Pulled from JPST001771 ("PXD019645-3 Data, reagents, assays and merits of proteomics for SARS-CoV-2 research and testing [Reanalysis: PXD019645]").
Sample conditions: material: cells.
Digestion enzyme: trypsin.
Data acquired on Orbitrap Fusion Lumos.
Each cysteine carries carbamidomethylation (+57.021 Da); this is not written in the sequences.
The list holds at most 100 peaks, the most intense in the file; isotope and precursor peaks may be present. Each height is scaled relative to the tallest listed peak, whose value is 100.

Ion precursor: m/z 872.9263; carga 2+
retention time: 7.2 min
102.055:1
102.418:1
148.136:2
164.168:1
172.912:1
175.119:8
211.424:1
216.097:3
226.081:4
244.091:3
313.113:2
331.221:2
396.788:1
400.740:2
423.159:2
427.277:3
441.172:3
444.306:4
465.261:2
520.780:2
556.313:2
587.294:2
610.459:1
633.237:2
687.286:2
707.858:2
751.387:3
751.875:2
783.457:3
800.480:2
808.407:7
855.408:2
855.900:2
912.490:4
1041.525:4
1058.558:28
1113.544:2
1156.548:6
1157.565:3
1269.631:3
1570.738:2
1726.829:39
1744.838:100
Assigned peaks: 175.119: y1 +R, 331.221: y2 +R, 444.306: y3 +L, 800.480: y6 +NLE, 465.261: y7^2 +E, 1058.558: y8 +E, 587.294: y9^2 +D, 707.858: y11^2 +QL, 751.387: y12^2 +S, 808.407: y13^2 +N, 244.091: b2 +EN, 687.286: b6, 1570.738: b13, 427.277: y3-NH3, 556.313: y4-NH3, 783.457: y6-NH3, 912.490: y7-NH3, 1041.525: y8-NH3, 520.780: y8-H2O^2, 1156.548: y9-NH3, 1269.631: y10-NH3, 226.081: b2-H2O, 313.113: b3-H2O, 441.172: b4-H2O, 102.055: a1, 216.097: a2, 1744.838: parent
Putative peptide: ENSQLDEENLELRR
Confidence: 99%
Modified residues: none; Formula: C70H117N23O29; Calculated mass: 1743.8388 Da; Precursor mass error: -0.4 ppm; Bonds covered: 10 of 13; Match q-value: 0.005; Measured neutral mass: 1743.838 Da